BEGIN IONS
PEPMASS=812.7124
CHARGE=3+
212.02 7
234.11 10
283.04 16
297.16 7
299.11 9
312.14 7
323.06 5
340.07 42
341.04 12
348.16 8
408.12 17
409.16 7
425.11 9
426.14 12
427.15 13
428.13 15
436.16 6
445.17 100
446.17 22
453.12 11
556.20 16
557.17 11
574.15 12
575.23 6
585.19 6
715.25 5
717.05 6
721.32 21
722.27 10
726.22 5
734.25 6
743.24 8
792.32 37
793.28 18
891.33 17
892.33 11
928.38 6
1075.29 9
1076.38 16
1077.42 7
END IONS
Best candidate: EGNGLFNGEHSAFGQVAFEPNSK
Confidence: probable
Modified residues: none; Elemental formula: C107H154N30O36; Calculated monoisotopic mass: 2435.1142 Da; Precursor mass error: +0.5 ppm; Intensity explained: 73%; Bond coverage: 8 of 22; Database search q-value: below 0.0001; Taxon: Trichodesmium erythraeum
Explained peaks: 234.11 is y2, 283.04 is b3-H2O, 340.07 is b4-H2O, 348.16 is y3, 427.15 is y4-H2O, 428.13 is y4-NH3, 445.17 is y4, 446.17 is y4 isotope, 453.12 is b5-H2O, 556.20 is y5-H2O, 574.15 is y5, 575.23 is y5 isotope, 715.25 is b7-NH3, 721.32 is y6, 722.27 is y6 isotope, 792.32 is y7, 793.28 is y7 isotope, 891.33 is y8, 892.33 is y8 isotope, 1076.38 is y10, 1077.42 is y10 isotope

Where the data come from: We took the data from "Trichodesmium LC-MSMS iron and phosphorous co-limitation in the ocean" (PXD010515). The material is from Trichodesmium erythraeum IMS101. Conditions of this sample: strain: IMS101. Proteins were subjected to digestion with trypsin. The instrument in this experiment was Orbitrap Fusion. Expect fragment mass errors of up to 0.5 m/z.